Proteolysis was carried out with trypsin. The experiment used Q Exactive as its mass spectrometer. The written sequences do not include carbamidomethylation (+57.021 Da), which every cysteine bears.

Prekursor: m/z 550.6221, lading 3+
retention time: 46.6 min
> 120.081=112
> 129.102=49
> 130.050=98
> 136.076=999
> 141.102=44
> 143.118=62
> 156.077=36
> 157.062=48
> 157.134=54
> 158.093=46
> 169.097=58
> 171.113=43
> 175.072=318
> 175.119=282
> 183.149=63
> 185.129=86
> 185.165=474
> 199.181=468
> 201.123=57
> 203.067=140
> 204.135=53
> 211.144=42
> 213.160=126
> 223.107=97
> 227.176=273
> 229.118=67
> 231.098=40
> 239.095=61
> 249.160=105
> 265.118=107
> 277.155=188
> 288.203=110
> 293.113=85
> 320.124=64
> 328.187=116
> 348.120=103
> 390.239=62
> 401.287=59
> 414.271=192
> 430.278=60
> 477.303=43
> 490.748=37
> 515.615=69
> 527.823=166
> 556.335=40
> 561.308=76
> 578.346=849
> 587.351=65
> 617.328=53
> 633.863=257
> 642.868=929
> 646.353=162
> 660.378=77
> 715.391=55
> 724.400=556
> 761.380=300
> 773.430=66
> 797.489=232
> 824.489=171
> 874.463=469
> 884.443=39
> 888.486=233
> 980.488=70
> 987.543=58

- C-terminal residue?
  It is arginine (R).

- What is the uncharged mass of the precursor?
  In daltons, 1648.844, from (m/z − 1.00728) × 3.

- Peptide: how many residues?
  Residues: 14.

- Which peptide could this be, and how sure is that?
  DSYETTRPLGELLR
Probability: 0.99

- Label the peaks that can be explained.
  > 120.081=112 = ?
> 129.102=49 = ?
> 130.050=98 = ?
> 136.076=999 = Y immonium
> 141.102=44 = ?
> 143.118=62 = int. LG-CO
> 156.077=36 = ?
> 157.062=48 = ?
> 157.134=54 = ?
> 158.093=46 = y1-NH3
> 169.097=58 = ?
> 171.113=43 = int. LG
> 175.072=318 = a2
> 175.119=282 = y1
> 183.149=63 = int. PL-CO
> 185.129=86 = ?
> 185.165=474 = ?
> 199.181=468 = int. LL-CO
> 201.123=57 = ?
> 203.067=140 = b2
> 204.135=53 = ?
> 211.144=42 = int. PL
> 213.160=126 = ?
> 223.107=97 = ?
> 227.176=273 = int. LL
> 229.118=67 = ?
> 231.098=40 = int. ET
> 239.095=61 = ?
> 249.160=105 = ?
> 265.118=107 = int. YE-CO
> 277.155=188 = ?
> 288.203=110 = y2
> 293.113=85 = int. YE
> 320.124=64 = ?
> 328.187=116 = ?
> 348.120=103 = b3-H2O
> 390.239=62 = y7-H2O++
> 401.287=59 = y3
> 414.271=192 = ?
> 430.278=60 = ?
> 477.303=43 = y8++
> 490.748=37 = ?
> 515.615=69 = ?
> 527.823=166 = y9++
> 556.335=40 = ?
> 561.308=76 = ?
> 578.346=849 = y10++
> 587.351=65 = y5
> 617.328=53 = ?
> 633.863=257 = y11-H2O++
> 642.868=929 = y11++
> 646.353=162 = ?
> 660.378=77 = ?
> 715.391=55 = y12-H2O++
> 724.400=556 = y12++
> 761.380=300 = ?
> 773.430=66 = ?
> 797.489=232 = y7
> 824.489=171 = ?
> 874.463=469 = ?
> 884.443=39 = ?
> 888.486=233 = ?
> 980.488=70 = ?
> 987.543=58 = ?
Looks chimeric with: VIDLVM(+15.99)PIGK/2 at m/z 550.82, with y2 at 204.135, b2 at 213.160, b3 at 328.187, y4 at 414.271, y5 at 561.308, y6 at 660.378, y8 at 888.486